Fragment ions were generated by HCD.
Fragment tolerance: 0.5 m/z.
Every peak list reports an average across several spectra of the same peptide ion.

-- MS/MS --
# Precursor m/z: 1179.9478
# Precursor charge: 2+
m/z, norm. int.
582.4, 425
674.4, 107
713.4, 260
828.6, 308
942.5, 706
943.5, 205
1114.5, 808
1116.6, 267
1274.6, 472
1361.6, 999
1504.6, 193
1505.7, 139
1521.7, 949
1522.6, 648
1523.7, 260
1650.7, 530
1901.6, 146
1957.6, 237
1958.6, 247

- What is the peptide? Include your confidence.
  NTWGSYEC(cam)SC(cam)GDDNMLYMR
How sure: confident, 99%

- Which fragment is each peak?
  582.4	y4
713.4	y5
942.5	y7
943.5	y7 M+1
1114.5	y9
1274.6	y10
1361.6	y11
1504.6	y12-NH3
1505.7	y12-NH3 M+1
1521.7	y12
1522.6	y12 M+1
1650.7	y13

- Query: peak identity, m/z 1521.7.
  The peak at m/z 1521.7 is the ion y12, which here means the last 12 residues (CSCGDDNMLYMR), charge 1+.